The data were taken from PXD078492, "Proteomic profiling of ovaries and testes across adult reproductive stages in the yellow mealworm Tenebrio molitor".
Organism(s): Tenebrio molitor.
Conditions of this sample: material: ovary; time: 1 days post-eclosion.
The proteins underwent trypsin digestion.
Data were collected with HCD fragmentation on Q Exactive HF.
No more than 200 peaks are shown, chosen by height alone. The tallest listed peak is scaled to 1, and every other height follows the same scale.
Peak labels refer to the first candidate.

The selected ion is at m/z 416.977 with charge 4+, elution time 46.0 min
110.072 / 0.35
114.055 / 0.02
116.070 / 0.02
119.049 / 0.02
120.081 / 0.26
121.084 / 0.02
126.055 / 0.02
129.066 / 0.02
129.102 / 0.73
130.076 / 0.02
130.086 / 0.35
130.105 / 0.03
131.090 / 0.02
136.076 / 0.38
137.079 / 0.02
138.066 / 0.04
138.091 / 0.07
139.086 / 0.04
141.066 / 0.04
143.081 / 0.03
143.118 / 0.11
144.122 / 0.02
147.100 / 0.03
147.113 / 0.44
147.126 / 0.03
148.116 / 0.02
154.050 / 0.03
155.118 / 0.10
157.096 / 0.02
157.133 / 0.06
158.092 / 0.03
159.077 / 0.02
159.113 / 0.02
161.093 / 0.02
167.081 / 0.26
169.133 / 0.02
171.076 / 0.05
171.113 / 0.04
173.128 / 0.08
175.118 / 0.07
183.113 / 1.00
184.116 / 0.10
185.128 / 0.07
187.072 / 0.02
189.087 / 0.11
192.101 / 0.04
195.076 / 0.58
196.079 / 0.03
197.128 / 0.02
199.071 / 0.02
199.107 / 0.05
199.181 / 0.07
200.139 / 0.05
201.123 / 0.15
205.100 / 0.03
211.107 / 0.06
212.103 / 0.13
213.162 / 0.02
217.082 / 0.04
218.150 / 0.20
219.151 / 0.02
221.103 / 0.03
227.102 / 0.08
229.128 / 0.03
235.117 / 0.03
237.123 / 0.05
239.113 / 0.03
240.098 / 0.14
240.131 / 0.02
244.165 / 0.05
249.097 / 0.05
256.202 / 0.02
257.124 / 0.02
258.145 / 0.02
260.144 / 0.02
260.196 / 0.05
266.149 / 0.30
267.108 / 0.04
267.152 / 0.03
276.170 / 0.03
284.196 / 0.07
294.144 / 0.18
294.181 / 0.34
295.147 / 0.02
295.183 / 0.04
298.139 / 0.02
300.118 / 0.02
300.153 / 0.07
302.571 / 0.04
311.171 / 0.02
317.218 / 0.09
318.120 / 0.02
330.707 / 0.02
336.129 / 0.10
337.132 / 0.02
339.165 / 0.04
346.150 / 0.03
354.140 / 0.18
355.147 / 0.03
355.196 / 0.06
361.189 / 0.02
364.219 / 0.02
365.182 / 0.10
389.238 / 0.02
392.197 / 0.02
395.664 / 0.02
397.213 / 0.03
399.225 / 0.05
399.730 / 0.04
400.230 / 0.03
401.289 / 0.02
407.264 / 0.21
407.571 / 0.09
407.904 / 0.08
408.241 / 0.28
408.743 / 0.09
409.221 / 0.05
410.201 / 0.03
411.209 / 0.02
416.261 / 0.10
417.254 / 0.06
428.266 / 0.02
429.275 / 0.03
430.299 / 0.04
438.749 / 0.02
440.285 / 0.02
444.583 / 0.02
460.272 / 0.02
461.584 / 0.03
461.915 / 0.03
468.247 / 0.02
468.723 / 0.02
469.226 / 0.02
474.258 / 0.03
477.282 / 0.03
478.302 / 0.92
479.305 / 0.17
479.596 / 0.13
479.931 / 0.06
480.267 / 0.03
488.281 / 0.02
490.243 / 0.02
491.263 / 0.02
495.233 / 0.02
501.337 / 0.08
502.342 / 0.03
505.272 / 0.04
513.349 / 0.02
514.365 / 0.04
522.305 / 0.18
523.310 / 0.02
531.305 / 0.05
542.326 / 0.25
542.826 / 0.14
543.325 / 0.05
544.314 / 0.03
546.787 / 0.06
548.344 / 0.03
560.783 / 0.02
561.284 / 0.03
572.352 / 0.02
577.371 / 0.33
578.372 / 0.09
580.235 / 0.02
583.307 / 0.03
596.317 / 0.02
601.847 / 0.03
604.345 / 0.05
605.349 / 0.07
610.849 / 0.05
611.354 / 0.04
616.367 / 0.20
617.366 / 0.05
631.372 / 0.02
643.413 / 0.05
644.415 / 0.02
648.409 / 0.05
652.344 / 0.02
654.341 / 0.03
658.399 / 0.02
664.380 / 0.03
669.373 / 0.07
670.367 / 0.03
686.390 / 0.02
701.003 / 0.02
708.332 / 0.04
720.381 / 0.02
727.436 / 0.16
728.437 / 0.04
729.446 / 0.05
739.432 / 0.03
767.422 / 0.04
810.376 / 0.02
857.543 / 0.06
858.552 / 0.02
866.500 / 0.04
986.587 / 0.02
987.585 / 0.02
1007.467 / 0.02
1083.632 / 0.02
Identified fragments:
129.10 → y1-18
147.11 → y1
130.09 → y1-17
110.07 → immonium H
542.33 → y10^2
218.15 → y2
616.37 → y6
354.14 → SEH internal
201.12 → a2
542.83 → y10^2+i
479.60 → y13^3
336.13 → SEH-18 internal
317.22 → y3
407.57 → y11^3
501.34 → y5
407.90 → y11^3+i
284.20 → ALV internal
300.15 → IDA internal
479.93 → y13^3+i
857.54 → y8
211.11 → b2-18
355.20 → PEK internal
729.45 → y7
543.33 → y10^2+2i
617.37 → y6+i
200.14 → y2-18
399.23 → DALV internal
610.85 → y11^2
430.30 → y4
611.35 → y11^2+i
601.85 → y11-18^2
480.27 → y13^3+2i
130.11 → y1-18+i
355.15 → SEH internal+i
654.34 → PEKIDA internal
583.31 → PEKID internal
502.34 → y5+i
429.28 → y8^2
1083.63 → y10
468.72 → b8^2
219.15 → y2+i
148.12 → y1+i
469.23 → b8^2+i
298.14 → b3-18
987.59 → y9+i
159.11 → y3^2
858.55 → y8+i
986.59 → y9
131.09 → y1-17+i
337.13 → SEH-18 internal+i
Hits:
- EVSEHPEKIDALVAK: 99%
Theoretical neutral mass: 1663.8781 Da
Matched intensity: 31%
Bond coverage: 12 of 14
Protein: 12 kDa hemolymph protein d (Q7YWD5)
Location: 88-102
Order not shown by the fragments: E1-V2, S3-E4